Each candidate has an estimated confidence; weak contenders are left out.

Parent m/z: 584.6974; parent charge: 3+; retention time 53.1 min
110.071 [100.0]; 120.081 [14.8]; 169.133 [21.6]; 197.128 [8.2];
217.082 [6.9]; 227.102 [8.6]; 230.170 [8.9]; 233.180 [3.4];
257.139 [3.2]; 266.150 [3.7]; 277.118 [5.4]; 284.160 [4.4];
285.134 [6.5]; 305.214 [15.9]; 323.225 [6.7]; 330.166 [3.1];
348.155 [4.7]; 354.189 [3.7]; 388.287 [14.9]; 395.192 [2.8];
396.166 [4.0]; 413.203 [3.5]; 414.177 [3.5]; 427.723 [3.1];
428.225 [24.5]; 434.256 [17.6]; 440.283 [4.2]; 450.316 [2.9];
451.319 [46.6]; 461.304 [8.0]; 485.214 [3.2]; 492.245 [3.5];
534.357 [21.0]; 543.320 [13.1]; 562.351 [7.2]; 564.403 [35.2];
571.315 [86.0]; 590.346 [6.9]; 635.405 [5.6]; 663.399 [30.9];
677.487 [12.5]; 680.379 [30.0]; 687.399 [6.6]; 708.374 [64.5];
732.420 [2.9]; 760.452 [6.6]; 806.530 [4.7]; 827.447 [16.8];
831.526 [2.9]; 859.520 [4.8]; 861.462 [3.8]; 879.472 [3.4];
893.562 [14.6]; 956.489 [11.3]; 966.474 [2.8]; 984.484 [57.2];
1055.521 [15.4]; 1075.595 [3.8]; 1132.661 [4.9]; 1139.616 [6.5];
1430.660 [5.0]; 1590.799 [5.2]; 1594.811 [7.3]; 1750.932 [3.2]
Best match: TK(tmtpro)EPVSELLK(tmtpro)
Estimated confidence: 0.99
Modifications: a TMTpro tag on K2 and a TMTpro tag on K10; Theoretical neutral mass: 1751.0690 Da; Mass error: +0.8 ppm; Cleavages seen: 8 of 9; Taxon: Rattus norvegicus
Ion assignments:
110.071 [100.0] <?>; 120.081 [14.8] <?>; 169.133 [21.6] <?>; 197.128 [8.2] <?>;
217.082 [6.9] <?>; 227.102 [8.6] <?>; 230.170 [8.9] <?>; 233.180 [3.4] <?>;
257.139 [3.2] <?>; 266.150 [3.7] <internal PVS-H2O>; 277.118 [5.4] <?>; 284.160 [4.4] <internal PVS>;
285.134 [6.5] <?>; 305.214 [15.9] <tag ion>; 323.225 [6.7] <?>; 330.166 [3.1] <internal SEL>;
348.155 [4.7] <?>; 354.189 [3.7] <?>; 388.287 [14.9] <?>; 395.192 [2.8] <?>;
396.166 [4.0] <?>; 413.203 [3.5] <internal EPVS>; 414.177 [3.5] <?>; 427.723 [3.1] <?>;
428.225 [24.5] <?>; 434.256 [17.6] <?>; 440.283 [4.2] <?>; 450.316 [2.9] <?>;
451.319 [46.6] <y1>; 461.304 [8.0] <?>; 485.214 [3.2] <?>; 492.245 [3.5] <?>;
534.357 [21.0] <b2>; 543.320 [13.1] <?>; 562.351 [7.2] <?>; 564.403 [35.2] <y2>;
571.315 [86.0] <?>; 590.346 [6.9] <?>; 635.405 [5.6] <a3>; 663.399 [30.9] <b3>;
677.487 [12.5] <y3>; 680.379 [30.0] <?>; 687.399 [6.6] <?>; 708.374 [64.5] <?>;
732.420 [2.9] <?>; 760.452 [6.6] <b4>; 806.530 [4.7] <y4>; 827.447 [16.8] <?>;
831.526 [2.9] <a5>; 859.520 [4.8] <b5>; 861.462 [3.8] <?>; 879.472 [3.4] <?>;
893.562 [14.6] <y5>; 956.489 [11.3] <?>; 966.474 [2.8] <?>; 984.484 [57.2] <?>;
1055.521 [15.4] <?>; 1075.595 [3.8] <b7>; 1132.661 [4.9] <?>; 1139.616 [6.5] <?>;
1430.660 [5.0] <?>; 1590.799 [5.2] <?>; 1594.811 [7.3] <?>; 1750.932 [3.2] <?>

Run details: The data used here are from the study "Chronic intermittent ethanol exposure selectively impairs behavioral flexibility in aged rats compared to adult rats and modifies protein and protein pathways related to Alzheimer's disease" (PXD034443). This one is from Rattus norvegicus. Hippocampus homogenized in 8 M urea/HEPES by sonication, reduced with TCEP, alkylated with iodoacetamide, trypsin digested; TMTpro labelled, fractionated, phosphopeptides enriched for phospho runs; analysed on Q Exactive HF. Conditions of this sample: material: hippocampus; time: young adult (8 weeks old at start); tmt mix: ethanol gavage and water gavage rats; fraction: 24. For digestion, trypsin was used. Measured on Q Exactive HF.